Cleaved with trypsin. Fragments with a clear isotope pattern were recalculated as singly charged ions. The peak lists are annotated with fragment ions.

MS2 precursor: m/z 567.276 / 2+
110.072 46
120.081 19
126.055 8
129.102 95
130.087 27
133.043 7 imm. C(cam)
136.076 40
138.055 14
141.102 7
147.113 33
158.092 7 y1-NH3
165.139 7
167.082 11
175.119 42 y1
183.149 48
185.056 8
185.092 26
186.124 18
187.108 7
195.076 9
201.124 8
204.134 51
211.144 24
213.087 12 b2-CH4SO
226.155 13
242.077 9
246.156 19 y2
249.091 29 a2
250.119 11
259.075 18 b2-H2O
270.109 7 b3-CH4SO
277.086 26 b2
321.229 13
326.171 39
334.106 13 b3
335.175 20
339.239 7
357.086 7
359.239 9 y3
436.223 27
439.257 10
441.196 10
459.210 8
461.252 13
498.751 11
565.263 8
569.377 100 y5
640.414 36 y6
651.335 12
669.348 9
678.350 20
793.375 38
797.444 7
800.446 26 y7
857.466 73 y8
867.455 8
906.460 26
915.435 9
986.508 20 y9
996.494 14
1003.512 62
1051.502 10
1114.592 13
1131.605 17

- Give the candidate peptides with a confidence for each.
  {"M[Oxidation]EGC[Carbamidomethyl]APLIAR": "secure"}

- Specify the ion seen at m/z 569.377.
  The ion at m/z 569.377 is y5, corresponding to the last 5 residues (PLIAR), charge 1+.

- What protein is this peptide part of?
  RNA-binding motif protein, X-linked 2 (LOC118268465, A0A2H1VU74, Spodoptera frugiperda), residues 132 to 141.